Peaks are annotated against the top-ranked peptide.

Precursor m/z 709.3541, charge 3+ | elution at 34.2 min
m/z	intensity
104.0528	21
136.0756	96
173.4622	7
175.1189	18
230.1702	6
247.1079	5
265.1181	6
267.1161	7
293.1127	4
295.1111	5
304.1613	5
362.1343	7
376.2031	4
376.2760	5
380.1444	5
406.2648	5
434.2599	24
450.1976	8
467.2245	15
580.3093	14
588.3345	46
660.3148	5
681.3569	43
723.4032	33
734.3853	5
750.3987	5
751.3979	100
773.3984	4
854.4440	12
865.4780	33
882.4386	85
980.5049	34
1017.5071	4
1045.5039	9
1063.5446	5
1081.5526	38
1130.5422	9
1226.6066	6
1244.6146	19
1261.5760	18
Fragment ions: 175.12 y1, 304.16 y2, 467.22 y3, 580.31 y4, 681.36 y5, 865.48 y7, 980.50 y8, 1081.55 y9, 1244.61 y10, 434.26 b2, 588.33 b4, 751.40 b5, 882.44 b6, 1045.50 b7, 1261.58 b9, 450.20 y3-NH3, 734.39 y6-H2O, 1063.54 y9-H2O, 1226.61 y10-H2O, 406.26 a2, 723.40 a5, 854.44 a6, 1017.51 a7, 247.11 int YT-H2O, 265.12 int YT, 267.12 int YM-CO, 293.11 int YE, 295.11 int YM, 362.13 int YTD-H2O, 380.14 int YTD, 104.05 immonium M, 136.08 immonium Y, 230.17 cleaved tag
Call: (tmt)-GFPGYMYTDLATIYER
How sure: confident
Formula: C96[13C]4H145N20[15N]O28S | Monoisotopic mass: 2125.0393 Da | Precursor error: +0.5 ppm | Share of listed intensity explained: 95% | Bonds covered: 12 of 15 | Precursor neutral mass: 2125.040 Da

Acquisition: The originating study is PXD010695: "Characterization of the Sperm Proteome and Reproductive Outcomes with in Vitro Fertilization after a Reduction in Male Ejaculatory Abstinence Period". The material is from Homo sapiens. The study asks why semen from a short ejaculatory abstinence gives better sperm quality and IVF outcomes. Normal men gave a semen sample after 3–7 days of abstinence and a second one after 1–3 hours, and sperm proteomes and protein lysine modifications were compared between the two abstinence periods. Peptides were generated by digestion with trypsin. Mass spectrometer Orbitrap Fusion, fragmentation HCD.